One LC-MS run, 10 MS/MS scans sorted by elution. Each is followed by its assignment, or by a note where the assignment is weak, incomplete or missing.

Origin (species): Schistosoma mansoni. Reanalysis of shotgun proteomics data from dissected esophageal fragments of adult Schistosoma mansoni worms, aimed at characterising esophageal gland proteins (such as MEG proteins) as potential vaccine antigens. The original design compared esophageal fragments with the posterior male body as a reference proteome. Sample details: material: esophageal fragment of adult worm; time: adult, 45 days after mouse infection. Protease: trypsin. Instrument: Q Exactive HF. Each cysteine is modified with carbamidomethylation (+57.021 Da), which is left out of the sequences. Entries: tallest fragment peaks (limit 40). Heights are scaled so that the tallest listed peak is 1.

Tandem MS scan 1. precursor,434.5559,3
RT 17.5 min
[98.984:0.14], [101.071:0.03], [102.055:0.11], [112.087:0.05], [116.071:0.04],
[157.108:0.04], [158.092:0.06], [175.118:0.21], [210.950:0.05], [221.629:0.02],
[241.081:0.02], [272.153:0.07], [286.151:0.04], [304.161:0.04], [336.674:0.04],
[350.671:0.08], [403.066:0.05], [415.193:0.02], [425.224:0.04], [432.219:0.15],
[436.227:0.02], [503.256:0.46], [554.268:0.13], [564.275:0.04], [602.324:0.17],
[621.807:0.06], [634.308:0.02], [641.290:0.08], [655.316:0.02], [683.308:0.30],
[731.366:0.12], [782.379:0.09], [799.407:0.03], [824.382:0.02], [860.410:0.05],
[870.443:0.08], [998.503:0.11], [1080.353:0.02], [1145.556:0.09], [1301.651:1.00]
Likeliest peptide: RREEEVAQER (confidence 0.99)
Chemical formula: C51H88N20O20; Mass error: -1.9 ppm; Observed mass: 1300.646 Da; Residues whose order the peaks leave open: none
Peaks accounted for: 101.071 immonium Q, 102.055 immonium E, 112.087 immonium R-17, 157.108 b2^2, 158.092 y1-17, 175.118 y1, 221.629 b3^2, 286.151 b4^2, 304.161 y2, 350.671 b5^2, 415.193 y3-17, 425.224 b3-17, 432.219 y3, 503.256 y4, 554.268 b4-17, 564.275 b9^2, 602.324 y5, 683.308 b5-17, 731.366 y6, 782.379 b6-17, 799.407 b6, 860.410 y7, 870.443 b7, 998.503 b8, 1145.556 y9, 1301.651 p

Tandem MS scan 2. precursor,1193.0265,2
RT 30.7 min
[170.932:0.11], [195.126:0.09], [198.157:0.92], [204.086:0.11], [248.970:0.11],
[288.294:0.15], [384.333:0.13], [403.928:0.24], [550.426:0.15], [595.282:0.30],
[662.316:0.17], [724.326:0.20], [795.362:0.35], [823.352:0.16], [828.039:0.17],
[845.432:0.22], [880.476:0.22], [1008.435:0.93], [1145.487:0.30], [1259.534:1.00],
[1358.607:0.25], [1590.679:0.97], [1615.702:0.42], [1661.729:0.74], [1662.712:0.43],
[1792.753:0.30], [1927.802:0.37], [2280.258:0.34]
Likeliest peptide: ASEVAHEATMVNHGQCCVAGTR (confidence 0.90)
Chemical formula: C94H153N33O34S3; Mass error: -1.5 ppm; Observed mass: 2384.038 Da; Residues whose order the peaks leave open: A1-H6, T9-M10, G14-Q15, C16-R22
Peaks accounted for: 595.282 b6, 724.326 b7, 795.362 b8, 823.352 y7, 1008.435 y9, 1145.487 y10, 1259.534 y11, 1358.607 y12, 1590.679 y14, 1661.729 y15

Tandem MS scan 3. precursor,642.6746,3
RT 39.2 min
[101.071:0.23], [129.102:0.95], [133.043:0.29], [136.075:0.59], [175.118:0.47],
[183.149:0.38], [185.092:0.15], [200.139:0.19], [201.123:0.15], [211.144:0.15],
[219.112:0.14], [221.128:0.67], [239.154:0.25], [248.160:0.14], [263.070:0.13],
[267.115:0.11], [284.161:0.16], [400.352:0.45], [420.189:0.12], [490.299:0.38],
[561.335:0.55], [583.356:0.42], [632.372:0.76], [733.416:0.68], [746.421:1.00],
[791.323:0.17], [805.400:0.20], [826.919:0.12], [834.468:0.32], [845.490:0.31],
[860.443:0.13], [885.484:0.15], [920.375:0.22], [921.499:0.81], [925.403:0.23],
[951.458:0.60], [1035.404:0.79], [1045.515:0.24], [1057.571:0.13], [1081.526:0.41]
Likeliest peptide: KVVAGGAYVCSTTAATTIR (confidence 0.99)
Chemical formula: C82H140N24O27S; Mass error: -1.1 ppm; Observed mass: 1925.002 Da; Residues whose order the peaks leave open: K1-A7, T16-I18
Peaks accounted for: 133.043 immonium C(cam), 136.075 immonium Y, 175.118 y1, 211.144 b2-17, 490.299 y4, 561.335 y5, 583.356 b7, 632.372 y6, 733.416 y7, 746.421 b8, 834.468 y8, 845.490 b9, 921.499 y9, 1081.526 y10

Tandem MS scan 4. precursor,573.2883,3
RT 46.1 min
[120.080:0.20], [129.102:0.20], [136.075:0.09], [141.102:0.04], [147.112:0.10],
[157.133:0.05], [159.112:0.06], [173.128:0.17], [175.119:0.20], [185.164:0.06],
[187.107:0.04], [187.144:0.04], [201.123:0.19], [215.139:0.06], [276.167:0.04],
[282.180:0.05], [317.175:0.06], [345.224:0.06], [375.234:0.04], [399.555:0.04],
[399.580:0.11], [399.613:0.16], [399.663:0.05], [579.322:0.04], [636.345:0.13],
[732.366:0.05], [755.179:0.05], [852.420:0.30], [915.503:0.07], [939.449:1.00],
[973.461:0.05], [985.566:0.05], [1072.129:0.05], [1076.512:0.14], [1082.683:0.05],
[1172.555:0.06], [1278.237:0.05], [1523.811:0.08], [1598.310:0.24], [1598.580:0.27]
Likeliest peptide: LSVLDNHSSEFNVTR (confidence 0.99)
Chemical formula: C73H116N22O26; Mass error: -0.0 ppm; Observed mass: 1716.843 Da; Residues whose order the peaks leave open: L1-S2, V3-N6, S9-E10, F11-N12
Peaks accounted for: 120.080 immonium F, 159.112 int. SV-28, 173.128 a2, 175.119 y1, 187.107 int. SV, 201.123 b2, 276.167 y2, 282.180 b3-18, 375.234 y3, 636.345 y5, 852.420 y7, 939.449 y8, 1076.512 y9

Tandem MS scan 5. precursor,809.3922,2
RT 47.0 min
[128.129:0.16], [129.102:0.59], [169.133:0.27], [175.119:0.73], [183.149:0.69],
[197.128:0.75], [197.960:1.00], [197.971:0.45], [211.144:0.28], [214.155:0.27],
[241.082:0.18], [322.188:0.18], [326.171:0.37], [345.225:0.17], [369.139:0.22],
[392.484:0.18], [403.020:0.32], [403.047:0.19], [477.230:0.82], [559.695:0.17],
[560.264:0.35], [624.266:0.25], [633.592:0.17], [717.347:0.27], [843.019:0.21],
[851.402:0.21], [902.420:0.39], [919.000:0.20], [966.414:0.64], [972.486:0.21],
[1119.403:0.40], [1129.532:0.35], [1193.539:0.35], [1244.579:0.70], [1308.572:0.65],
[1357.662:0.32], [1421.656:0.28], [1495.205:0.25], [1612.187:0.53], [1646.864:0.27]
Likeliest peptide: VPLDNLDNIM(ox)SNEK (confidence 0.99)
Chemical formula: C67H112N18O26S; Mass error: -1.1 ppm; Observed mass: 1616.770 Da; Residues whose order the peaks leave open: V1-P2, N5-L6, D7-I9, S11-K14
Peaks accounted for: 129.102 y1-18, 169.133 a2, 197.128 b2, 326.171 int. PLD, 477.230 y4, 560.264 y5-64, 624.266 y5, 902.420 y8-64, 966.414 y8, 1193.539 y10, 1244.579 y11-64, 1308.572 y11, 1357.662 y12-64, 1421.656 y12

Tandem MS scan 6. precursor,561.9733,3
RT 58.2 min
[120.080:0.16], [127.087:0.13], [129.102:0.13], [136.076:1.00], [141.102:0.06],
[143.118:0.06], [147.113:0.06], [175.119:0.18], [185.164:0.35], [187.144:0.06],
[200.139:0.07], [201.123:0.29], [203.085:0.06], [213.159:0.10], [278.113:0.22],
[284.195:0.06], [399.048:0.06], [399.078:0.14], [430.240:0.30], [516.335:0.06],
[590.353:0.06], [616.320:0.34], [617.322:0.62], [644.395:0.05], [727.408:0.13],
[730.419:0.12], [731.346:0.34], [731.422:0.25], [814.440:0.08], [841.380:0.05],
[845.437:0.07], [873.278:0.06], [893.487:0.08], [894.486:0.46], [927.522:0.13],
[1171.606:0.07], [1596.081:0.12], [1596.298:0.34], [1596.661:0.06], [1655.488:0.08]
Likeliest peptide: LVAMVNELSHSISGVK (confidence 0.90)
Chemical formula: C73H126N20O23S; Mass error: -2.7 ppm; Observed mass: 1682.898 Da; Residues whose order the peaks leave open: L1-V2, M4-E7, S11-V15
Peaks accounted for: 129.102 y1-18, 147.113 y1, 185.164 a2, 213.159 b2, 284.195 b3, 590.353 y6, 727.408 y7, 814.440 y8, 927.522 y9

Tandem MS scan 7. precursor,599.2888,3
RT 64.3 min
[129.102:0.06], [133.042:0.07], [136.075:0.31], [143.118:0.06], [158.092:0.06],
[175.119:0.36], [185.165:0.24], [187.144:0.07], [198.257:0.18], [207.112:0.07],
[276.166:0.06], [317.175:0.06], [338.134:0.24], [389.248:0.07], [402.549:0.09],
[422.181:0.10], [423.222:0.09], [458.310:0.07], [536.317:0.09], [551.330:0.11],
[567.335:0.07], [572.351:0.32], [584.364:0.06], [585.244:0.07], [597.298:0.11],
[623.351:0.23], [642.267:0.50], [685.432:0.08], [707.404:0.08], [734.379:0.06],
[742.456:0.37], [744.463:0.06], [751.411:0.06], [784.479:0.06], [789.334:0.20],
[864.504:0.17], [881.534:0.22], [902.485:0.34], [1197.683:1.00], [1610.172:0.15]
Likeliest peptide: EPELFAQDDQSFLTR (confidence 0.90)
Chemical formula: C79H118N20O28; Mass error: +1.2 ppm; Observed mass: 1794.845 Da; Residues whose order the peaks leave open: E1-D9
Peaks accounted for: 158.092 y1-17, 175.119 y1, 276.166 y2, 338.134 b3-18, 389.248 y3, 536.317 y4, 623.351 y5, 734.379 y6-17, 751.411 y6
Probably co-isolated: IGIVNVGAPACGINAVIR, 3+, precursor 598.67. Ions: 458.310 y4, 572.351 y5, 685.432 y6, 742.456 y7, 902.485 y8

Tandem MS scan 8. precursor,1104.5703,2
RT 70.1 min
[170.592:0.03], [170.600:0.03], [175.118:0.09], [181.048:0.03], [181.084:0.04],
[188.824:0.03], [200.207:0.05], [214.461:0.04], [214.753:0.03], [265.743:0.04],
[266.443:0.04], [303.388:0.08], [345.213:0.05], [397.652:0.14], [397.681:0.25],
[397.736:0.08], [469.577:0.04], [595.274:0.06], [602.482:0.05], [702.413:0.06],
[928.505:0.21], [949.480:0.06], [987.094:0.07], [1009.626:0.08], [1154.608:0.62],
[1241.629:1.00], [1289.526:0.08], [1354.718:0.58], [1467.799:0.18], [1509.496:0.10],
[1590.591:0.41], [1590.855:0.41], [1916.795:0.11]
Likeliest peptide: DLGPTEQLISPEPEITVVDR (confidence 0.90)
Chemical formula: C96H158N24O35; Mass error: -2.8 ppm; Observed mass: 2207.126 Da; Residues whose order the peaks leave open: D1-Q7, P11-E12, P13-E14, I15-D19
Peaks accounted for: 175.118 y1, 595.274 b6-18, 702.413 y6, 928.505 y8, 1154.608 y10, 1241.629 y11, 1354.718 y12, 1467.799 y13

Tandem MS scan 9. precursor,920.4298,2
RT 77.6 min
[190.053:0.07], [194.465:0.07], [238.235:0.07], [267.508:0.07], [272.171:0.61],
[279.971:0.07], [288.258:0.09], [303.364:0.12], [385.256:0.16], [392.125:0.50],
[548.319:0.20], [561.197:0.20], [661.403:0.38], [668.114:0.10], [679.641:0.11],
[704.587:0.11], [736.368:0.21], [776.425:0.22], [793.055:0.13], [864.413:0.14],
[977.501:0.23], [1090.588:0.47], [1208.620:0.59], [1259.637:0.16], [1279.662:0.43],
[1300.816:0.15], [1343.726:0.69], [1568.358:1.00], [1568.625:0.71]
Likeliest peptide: (ac)-M(ox)QNEAGEFVDIYIPR (confidence 0.99)
Chemical formula: C81H122N20O27S; Mass error: -3.2 ppm; Observed mass: 1838.845 Da; Residues whose order the peaks leave open: Q2-E4, G6-V9, P14-R15
Peaks accounted for: 190.053 b1, 272.171 y2, 385.256 y3, 548.319 y4, 561.197 b4, 661.403 y5, 776.425 y6, 1208.620 y10, 1279.662 y11

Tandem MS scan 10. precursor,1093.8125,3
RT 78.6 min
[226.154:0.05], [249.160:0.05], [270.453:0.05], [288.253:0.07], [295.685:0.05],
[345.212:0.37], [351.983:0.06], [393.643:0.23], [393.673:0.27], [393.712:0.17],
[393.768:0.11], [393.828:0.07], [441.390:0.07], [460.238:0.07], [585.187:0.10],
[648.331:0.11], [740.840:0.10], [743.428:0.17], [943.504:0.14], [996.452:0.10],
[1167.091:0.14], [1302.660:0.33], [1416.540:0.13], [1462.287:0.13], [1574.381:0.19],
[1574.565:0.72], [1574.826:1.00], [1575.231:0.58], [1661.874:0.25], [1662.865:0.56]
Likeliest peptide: VMGM(ox)GQNM(ox)GYDAQNDAYVDMIEAGIIDPTK (confidence 0.20); alternatively VM(ox)GMGQNM(ox)GYDAQNDAYVDMIEAGIIDPTK (confidence 0.20); alternatively VM(ox)GM(ox)GQNMGYDAQNDAYVDMIEAGIIDPTK (confidence 0.20)
Observed mass: 3278.416 Da
Peaks accounted for for the first candidate: 345.212 y3, 460.238 y4, 743.428 y7, 943.504 y9, 1302.660 y12